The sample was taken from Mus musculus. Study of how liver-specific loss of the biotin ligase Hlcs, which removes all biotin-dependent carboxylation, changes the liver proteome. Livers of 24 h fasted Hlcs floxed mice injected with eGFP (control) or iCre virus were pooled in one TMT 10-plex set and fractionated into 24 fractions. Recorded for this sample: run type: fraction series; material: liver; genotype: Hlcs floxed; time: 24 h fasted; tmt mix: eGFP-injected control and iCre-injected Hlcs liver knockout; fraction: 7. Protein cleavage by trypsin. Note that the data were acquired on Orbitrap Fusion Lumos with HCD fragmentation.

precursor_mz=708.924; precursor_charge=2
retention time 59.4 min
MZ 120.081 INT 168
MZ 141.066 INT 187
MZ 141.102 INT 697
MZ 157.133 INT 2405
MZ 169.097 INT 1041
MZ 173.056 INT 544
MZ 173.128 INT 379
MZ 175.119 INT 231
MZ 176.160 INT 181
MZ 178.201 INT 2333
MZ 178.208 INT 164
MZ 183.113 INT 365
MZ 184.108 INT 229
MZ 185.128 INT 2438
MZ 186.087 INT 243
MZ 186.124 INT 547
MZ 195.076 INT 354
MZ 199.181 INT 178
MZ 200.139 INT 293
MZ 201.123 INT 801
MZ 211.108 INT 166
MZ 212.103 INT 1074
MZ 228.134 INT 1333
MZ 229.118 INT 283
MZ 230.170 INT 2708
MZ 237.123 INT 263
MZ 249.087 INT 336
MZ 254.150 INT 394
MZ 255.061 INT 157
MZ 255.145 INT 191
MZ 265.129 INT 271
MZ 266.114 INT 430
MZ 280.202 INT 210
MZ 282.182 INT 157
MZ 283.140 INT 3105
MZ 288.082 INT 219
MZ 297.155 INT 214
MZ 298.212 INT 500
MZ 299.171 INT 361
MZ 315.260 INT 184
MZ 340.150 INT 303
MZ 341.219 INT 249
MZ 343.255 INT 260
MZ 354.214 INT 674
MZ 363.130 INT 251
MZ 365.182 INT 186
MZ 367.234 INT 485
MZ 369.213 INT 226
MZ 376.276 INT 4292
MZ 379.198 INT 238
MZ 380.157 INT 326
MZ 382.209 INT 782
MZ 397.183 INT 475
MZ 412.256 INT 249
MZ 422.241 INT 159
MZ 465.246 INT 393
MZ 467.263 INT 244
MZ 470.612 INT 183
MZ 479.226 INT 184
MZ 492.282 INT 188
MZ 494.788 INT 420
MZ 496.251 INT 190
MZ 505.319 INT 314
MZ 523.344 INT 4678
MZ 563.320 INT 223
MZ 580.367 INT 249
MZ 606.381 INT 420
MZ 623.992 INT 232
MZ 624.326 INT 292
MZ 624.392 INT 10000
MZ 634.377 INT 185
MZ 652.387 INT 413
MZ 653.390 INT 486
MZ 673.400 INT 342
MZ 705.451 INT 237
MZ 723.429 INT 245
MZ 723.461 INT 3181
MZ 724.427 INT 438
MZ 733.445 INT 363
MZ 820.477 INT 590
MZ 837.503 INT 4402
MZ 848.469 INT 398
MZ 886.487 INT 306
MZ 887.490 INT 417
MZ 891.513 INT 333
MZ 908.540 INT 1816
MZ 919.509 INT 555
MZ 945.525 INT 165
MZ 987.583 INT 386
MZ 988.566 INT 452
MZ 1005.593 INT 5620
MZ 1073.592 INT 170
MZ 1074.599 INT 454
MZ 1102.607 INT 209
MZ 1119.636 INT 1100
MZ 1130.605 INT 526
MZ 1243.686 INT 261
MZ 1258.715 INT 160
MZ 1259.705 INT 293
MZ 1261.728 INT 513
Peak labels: 376.276 -> y1 +K(+229.16), 523.344 -> y2 +F, 624.392 -> y3 +T, 723.461 -> y4 +V, 837.503 -> y5 +N, 908.540 -> y6 +A, 1005.593 -> y7 +P, 1119.636 -> y8 +N, 673.400 -> y10^2 +LI, 185.128 -> b2 +AL, 298.212 -> b3 +I, 412.256 -> b4 +N, 606.381 -> y3-18, 705.451 -> y4-18, 820.477 -> y5-17, 891.513 -> y6-17, 987.583 -> y7-18, 988.566 -> y7-17, 494.788 -> y7-17^2, 1102.607 -> y8-17, 280.202 -> b3-18, 492.282 -> b5-17, 563.320 -> b6-17, 157.133 -> a2, 141.102 -> PA-28 internal, 169.097 -> PA internal, 173.128 -> VT-28 internal, 183.113 -> VT-18 internal, 184.108 -> NP-28 internal, 186.087 -> AN internal, 200.139 -> IN-28 internal, 201.123 -> VT internal, 212.103 -> NP internal, 228.134 -> IN internal, 283.140 -> NPA internal, 341.219 -> LIN internal, 382.209 -> PANV internal, 397.183 -> NPAN internal, 120.081 -> Imm-F, 230.170 -> intact tag
Best hit: ALINPANVTFK(+229.16) [0.99]
Modifications: a TMT 6/10/11-plex tag on K11
Calculated monoisotopic mass: 1415.8339 Da
Explained intensity: 74%
Cleavages seen: 10 of 10
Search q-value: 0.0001
Organism: Mus musculus